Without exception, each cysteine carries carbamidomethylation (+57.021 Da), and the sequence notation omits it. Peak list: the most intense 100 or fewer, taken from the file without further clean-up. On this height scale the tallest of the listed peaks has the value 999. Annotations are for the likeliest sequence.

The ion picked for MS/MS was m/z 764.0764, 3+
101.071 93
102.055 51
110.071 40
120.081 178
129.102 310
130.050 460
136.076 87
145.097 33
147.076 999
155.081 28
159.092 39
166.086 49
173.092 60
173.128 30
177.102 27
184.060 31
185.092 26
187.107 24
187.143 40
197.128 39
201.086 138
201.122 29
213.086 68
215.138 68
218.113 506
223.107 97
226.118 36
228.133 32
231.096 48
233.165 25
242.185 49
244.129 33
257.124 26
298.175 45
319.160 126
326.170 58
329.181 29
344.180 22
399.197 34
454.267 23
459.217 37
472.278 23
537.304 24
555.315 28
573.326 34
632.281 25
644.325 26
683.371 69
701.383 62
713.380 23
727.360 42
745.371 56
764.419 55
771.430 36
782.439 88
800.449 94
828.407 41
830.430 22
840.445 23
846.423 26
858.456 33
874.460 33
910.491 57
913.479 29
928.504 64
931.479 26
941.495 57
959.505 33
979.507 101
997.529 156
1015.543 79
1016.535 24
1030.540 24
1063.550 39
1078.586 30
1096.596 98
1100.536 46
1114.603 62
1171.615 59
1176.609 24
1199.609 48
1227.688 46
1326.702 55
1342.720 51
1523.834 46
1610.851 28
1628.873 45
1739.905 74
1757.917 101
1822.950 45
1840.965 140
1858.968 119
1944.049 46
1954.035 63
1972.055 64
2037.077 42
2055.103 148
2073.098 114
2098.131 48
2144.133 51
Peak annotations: 147.076: y1; 218.113: y2; 319.160: y3; 1176.609: y11; 231.096: b2; 344.180: b3; 472.278: b4; 573.326: b5; 701.383: b6; 800.449: b7; 928.504: b8; 1015.543: b9; 1114.603: b10; 1227.688: b11; 1342.720: b12; 771.430: b14++; 1628.873: b15; 1757.917: b16; 1858.968: b17; 1972.055: b18; 2073.098: b19; 2144.133: b20; 130.050: y1-NH3; 201.086: y2-NH3; 644.325: y6-H2O; 931.479: y9-NH3; 213.086: b2-H2O; 326.170: b3-H2O; 454.267: b4-H2O; 555.315: b5-H2O; 683.371: b6-H2O; 782.439: b7-H2O; 910.491: b8-H2O; 997.529: b9-H2O; 1096.596: b10-H2O; 1523.834: b14-H2O; 1610.851: b15-H2O; 1739.905: b16-H2O; 1840.965: b17-H2O; 1954.035: b18-H2O; 2055.103: b19-H2O; 102.055: a1; 1944.049: a18; 145.097: internal TA-CO; 155.081: internal TA-H2O; 173.092: internal TA; 187.107: internal SV; 187.143: internal TL-CO; 197.128: internal TL-H2O; 215.138: internal TL; 228.133: internal QV; 242.185: internal LK; 244.129: internal DK; 329.181: internal TQV; 101.071: imm. Q
Putative IDs: {"ETLKTQVQSVIDKASETLTAQ": 0.99}
Modifications: none | Formula: C97H168N26O37 | Explained intensity: 70% | Cleavages seen: 18 of 20 | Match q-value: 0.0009 | Order not shown by the fragments: E1-T2, K13-A14

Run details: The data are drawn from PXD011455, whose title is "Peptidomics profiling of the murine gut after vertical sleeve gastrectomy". The sample was taken from Mus musculus. The study asks whether raised plasma GLP-1 and PYY after bariatric surgery come from changes in gut hormone production. Peptides were profiled in stomach, intestinal regions and pancreas of mice after vertical sleeve gastrectomy or sham surgery. Digestion protocol: none (no protease). Mass spectrometer used: Q Exactive.